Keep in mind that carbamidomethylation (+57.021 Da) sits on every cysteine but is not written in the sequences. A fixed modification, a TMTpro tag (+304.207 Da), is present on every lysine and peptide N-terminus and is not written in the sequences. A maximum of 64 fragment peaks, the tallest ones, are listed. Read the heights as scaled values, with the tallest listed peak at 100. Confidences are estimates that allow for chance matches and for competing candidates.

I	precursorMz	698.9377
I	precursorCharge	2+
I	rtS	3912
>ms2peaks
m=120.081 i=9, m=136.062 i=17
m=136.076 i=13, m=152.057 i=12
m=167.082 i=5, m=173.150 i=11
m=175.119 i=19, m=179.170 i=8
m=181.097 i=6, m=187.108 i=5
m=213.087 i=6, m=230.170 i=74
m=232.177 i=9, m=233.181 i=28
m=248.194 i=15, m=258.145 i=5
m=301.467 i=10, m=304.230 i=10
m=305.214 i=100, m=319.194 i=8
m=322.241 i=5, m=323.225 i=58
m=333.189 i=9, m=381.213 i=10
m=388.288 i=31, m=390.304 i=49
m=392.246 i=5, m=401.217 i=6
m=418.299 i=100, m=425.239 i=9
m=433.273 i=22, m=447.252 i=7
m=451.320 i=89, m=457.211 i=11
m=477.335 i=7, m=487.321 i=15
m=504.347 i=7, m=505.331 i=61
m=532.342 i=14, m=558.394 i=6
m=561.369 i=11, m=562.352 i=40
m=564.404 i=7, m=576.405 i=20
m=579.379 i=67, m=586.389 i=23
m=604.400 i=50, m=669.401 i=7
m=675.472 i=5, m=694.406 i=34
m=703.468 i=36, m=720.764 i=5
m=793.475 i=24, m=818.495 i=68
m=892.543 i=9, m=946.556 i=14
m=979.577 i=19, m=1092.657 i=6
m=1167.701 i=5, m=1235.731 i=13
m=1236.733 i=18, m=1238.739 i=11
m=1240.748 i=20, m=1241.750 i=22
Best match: LSVVDQK
Estimated probability: 99%
Molecular formula: C50[13C]14H111N11[15N]4O18 | Bonds covered: 6 of 6 | Source protein: Something about silencing protein 10 (Utp3, Q9JI13) | Protein positions: 307-313
Matched peaks: 418.299 is b1, 305.214 is intact tag, 451.320 is y1, 818.495 is b5, 579.379 is y2, 505.331 is b2, 604.400 is b3, 390.304 is a1, 562.352 is y2-NH3, 703.468 is b4, 694.406 is y3, 793.475 is y4, 586.389 is b3-H2O, 576.405 is a3, 979.577 is y6, 487.321 is b2-H2O, 946.556 is b6, 561.369 is y2-H2O, 892.543 is y5, 477.335 is a2, 675.472 is a4, 187.108 is internal SV

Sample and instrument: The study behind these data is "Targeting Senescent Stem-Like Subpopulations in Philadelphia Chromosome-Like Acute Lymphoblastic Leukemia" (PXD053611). Sample from Mus musculus. The sample: run type: fraction series; material: leukemia cells from xenograft; health: CRLF2-rearranged Ph-like B-cell acute lymphoblastic leukemia; treatment: ruxolitinib in vivo; extract: TiO2 phosphopeptide enrichment; mixed channels: ruxolitinib 0, 3, 7, 28, 56 days in two xenograft models; fraction: 20. Proteolysis: trypsin. Recorded with HCD fragmentation (instrument: Q Exactive HF).